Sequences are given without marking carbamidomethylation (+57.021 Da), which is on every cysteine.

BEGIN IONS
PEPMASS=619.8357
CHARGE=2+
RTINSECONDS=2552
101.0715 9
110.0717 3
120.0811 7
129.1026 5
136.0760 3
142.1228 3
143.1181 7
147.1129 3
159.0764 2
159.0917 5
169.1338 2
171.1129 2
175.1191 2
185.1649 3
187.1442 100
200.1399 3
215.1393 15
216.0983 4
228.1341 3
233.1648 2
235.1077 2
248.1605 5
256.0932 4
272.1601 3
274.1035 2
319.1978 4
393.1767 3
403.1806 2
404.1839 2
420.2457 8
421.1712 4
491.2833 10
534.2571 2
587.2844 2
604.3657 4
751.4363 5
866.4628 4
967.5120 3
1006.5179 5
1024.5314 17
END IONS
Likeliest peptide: TLGTDFIATATK [99%]
PTMs: none
Elemental formula: C55H91N13O19
Calculated monoisotopic mass: 1237.6554 Da
Matched intensity: 80%
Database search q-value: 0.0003
Order not shown by the fragments: T1-L2
Fragment assignments:
mz,ion
147.1129,y(1)
248.1605,y(2)
319.1978,y(3)
420.2457,y(4)
491.2833,y(5)
604.3657,y(6)
751.4363,y(7)
866.4628,y(8)
967.5120,y(9)
1024.5314,y(10)
215.1393,b(2)
272.1601,b(3)
129.1026,y(1)-H2O
1006.5179,y(10)-H2O
187.1442,a(2)
143.1181,internal LG-CO
159.0764,internal GT
171.1129,internal LG
256.0932,internal GTD-H2O
274.1035,internal GTD
421.1712,internal GTDF
120.0811,F immonium

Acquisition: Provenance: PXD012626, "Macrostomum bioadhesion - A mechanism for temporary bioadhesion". Sampled organism(s): Macrostomum lignano. Recorded for this sample: strain: DV1; material: tail tissue; extract: deglycosylated. For digestion, trypsin was used. Instrument: Q Exactive; fragmentation: HCD.